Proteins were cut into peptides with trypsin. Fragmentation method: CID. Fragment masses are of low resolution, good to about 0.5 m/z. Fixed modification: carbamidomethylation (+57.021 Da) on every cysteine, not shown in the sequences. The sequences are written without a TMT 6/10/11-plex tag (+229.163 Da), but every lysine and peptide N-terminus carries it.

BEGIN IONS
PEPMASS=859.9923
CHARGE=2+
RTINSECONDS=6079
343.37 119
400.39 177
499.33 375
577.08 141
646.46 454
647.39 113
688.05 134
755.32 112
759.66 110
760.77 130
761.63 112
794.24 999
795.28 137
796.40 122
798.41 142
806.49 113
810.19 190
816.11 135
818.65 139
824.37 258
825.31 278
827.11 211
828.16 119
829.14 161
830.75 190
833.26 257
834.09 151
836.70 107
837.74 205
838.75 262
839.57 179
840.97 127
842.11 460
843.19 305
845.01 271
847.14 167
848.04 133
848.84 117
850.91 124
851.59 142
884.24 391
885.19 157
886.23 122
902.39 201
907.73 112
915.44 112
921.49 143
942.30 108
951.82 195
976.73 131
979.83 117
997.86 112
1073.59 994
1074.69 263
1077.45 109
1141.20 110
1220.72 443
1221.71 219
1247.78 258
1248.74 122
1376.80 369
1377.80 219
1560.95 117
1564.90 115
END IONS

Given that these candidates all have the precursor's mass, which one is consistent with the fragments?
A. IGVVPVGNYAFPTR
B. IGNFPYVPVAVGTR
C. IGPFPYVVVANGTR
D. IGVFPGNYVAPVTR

Choice D, IGVFPGNYVAPVTR.

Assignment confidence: 99%
Matched peaks: 1073.59 (y10), 646.46 (b4), 1220.72 (y11), 499.33 (b3), 1376.80 (y13), 1074.69 (y10 M+1), 1247.78 (b10), 1377.80 (y13 M+1), 1221.71 (y11 M+1), 400.39 (b2), 850.91 (precursor-H2O 2+), 1248.74 (b10 M+1), 343.37 (b1), 647.39 (b4 M+1)